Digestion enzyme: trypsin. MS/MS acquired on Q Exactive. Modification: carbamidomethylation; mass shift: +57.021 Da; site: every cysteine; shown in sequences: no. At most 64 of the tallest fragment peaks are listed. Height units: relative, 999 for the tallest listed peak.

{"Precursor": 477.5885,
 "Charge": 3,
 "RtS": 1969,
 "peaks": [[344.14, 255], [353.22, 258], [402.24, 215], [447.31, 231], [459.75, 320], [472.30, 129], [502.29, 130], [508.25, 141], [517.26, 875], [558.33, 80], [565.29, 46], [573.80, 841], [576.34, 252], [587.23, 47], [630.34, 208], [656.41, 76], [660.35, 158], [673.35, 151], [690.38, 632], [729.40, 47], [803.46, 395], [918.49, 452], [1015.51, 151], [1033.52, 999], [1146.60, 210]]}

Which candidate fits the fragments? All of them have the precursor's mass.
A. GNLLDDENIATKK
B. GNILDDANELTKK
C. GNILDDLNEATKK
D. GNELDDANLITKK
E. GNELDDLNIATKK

C, sequence GNILDDLNEATKK.

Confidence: 0.99
Identified fragments:
344.14: int(LDD)
402.24: y(7) 2+
459.75: y(8) 2+
508.25: y(9)-H2O 2+
517.26: y(9) 2+
558.33: y(5)-H2O
565.29: y(10)-NH3 2+
573.80: y(10) 2+
576.34: y(5)
630.34: y(11) 2+
673.35: y(6)-NH3
690.38: y(6)
803.46: y(7)
918.49: y(8)
1015.51: y(9)-H2O
1033.52: y(9)
1146.60: y(10)